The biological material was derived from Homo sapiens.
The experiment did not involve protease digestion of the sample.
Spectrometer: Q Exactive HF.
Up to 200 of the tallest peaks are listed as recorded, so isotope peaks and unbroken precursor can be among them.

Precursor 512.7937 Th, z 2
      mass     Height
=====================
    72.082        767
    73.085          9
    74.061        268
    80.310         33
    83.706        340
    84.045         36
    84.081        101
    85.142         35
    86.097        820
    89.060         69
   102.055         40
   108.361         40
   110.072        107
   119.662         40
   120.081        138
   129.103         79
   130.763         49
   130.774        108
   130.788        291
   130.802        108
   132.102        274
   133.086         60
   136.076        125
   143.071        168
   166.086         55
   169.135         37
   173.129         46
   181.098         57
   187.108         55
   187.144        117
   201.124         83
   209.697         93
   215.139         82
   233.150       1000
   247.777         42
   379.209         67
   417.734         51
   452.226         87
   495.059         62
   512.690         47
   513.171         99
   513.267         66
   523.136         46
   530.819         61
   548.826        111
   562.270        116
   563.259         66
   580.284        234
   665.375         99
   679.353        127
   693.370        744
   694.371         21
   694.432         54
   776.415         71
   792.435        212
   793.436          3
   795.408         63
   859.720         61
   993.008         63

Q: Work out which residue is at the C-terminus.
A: L/I (leucine or isoleucine).

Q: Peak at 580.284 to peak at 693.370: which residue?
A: The residue matching the gap of 113.086 is leucine or isoleucine (L/I), residue mass 113.084.

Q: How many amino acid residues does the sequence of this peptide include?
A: Peptide length = 9 residues.

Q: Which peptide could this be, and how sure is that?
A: IQHSNIVTL, secure, 99%

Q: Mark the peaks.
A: 132.10 = y1+, 233.15 = y2+, 379.21 = b3+, 580.28 = b5+, 693.37 = b6+, 792.44 = b7+, 215.14 = y2-H2O+, 562.27 = b5-H2O+, 563.26 = b5-NH3+, 665.38 = a6+, 173.13 = internal-VT-CO, 201.12 = internal-VT, 452.23 = internal-HSNI, 72.08 = V immonium, 74.06 = T immonium, 84.05 = Q-NH3 immonium, 86.10 = L/I immonium, 110.07 = H immonium, 73.09 = V immonium M+1, 694.37 = b6+ M+1, 793.44 = b7+ M+1

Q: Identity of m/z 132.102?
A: That peak, m/z 132.102, is y1+: the last residue (L), charge 1+.